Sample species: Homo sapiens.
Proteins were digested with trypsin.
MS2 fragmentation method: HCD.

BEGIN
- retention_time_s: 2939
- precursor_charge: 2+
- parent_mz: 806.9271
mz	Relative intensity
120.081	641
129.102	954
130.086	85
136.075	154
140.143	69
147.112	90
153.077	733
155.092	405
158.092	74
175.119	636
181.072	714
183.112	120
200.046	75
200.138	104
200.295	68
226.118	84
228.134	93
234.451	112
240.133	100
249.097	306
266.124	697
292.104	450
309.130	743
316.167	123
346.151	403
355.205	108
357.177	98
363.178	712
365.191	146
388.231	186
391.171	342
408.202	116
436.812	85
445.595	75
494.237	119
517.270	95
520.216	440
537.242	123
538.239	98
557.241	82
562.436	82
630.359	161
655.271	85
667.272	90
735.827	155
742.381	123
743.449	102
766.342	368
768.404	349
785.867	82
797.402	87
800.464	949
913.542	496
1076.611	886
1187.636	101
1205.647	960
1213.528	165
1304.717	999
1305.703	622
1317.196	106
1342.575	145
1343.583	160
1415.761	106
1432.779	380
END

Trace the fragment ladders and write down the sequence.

The 2+ precursor at m/z 806.9271 corresponds to a neutral mass of 1611.840 Da.

y-ion series, C-terminus onward, starting at 19.018 (water plus a proton):
y1 175.119: +156.101 = R
y3 388.231: +213.112 = a gap that may be G + R, or N + V (this step gives no order)
y4 517.270: +129.039 = E
y5 630.359: +113.089 = L/I
y6 743.449: +113.090 = L/I
y7 800.464: +57.015 = G
y8 913.542: +113.078 = L/I
y9 1076.611: +163.069 = Y
y10 1205.647: +129.036 = E
y11 1304.717: +99.070 = V
y12 1432.779: +128.062 = Q
Spacing between the final y ion and MH+: 180.07 = H with the terminal +43.01

b series, read from the N-terminus, starting from a proton (1.007):
b1 181.072: +180.065 = H with the terminal +43.01
b2 309.130: +128.058 = Q
b3 408.202: +99.072 = V
b4 537.242: +129.040 = E

So far the sequence reads [Carbamyl]-HQVEYLGLLE[gap 213.112]R, with masses in place of the unread parts. Each L may be isoleucine.

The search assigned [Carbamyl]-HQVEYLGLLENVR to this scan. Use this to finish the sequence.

213.112 Da is NV, whose residues add up to 213.111.
Its calculated mass is 1611.837 Da, and the precursor gives 1611.840.

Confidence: firm, 99%
Peak identities: 136.075: imm. Y | 153.077: a1 | 158.092: y1-NH3 | 175.119: y1 | 181.072: b1 | 200.138: int. QV-CO | 228.134: int. QV | 292.104: b2-NH3 | 309.130: b2 | 357.177: int. QVE | 388.231: y3 | 391.171: b3-NH3 | 408.202: b3 | 517.270: y4 | 520.216: b4-NH3 | 537.242: b4 | 630.359: y5 | 743.449: y6 | 800.464: y7 | 913.542: y8 | 1076.611: y9 | 1187.636: y10-H2O | 1205.647: y10 | 1304.717: y11 | 1415.761: y12-NH3 | 1432.779: y12